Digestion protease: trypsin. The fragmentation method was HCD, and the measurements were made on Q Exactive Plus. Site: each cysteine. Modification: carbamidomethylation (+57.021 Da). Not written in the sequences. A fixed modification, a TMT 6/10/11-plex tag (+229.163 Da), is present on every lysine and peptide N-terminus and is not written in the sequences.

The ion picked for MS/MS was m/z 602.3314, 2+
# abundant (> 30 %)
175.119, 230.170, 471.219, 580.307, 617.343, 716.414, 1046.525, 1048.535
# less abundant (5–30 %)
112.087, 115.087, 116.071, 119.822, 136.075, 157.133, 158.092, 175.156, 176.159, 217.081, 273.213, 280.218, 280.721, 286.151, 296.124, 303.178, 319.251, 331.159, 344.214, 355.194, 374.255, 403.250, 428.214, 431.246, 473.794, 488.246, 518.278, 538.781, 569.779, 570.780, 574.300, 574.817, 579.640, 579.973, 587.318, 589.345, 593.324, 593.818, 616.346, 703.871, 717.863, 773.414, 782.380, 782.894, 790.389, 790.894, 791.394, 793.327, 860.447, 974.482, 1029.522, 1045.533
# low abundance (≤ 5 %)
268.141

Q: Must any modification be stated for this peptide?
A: Modifications to report: none.

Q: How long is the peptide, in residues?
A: 9 amino acid residues.

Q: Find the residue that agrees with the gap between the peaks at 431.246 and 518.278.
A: Gap of 87.032 observed, consistent with residue mass 87.032 for serine (S).

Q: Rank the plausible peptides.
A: NSSVVPSER - confident

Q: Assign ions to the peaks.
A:
112.087	imm. R-NH3
158.092	y1-NH3+
175.119	y1+
217.081	SE internal
230.170	tag ion
286.151	y2-H2O+
344.214	b1+
403.250	a2+
431.246	b2+
471.219	y4-NH3+
488.246	y4+
518.278	b3+
587.318	y5+
593.324	prec-H2O++
593.818	prec-NH3++
617.343	b4+
716.414	b5+
773.414	y7+
860.447	y8+

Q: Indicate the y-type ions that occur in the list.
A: y1, y4, y5, y7 and y8.

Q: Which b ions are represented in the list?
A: b1, b2, b3, b4 and b5.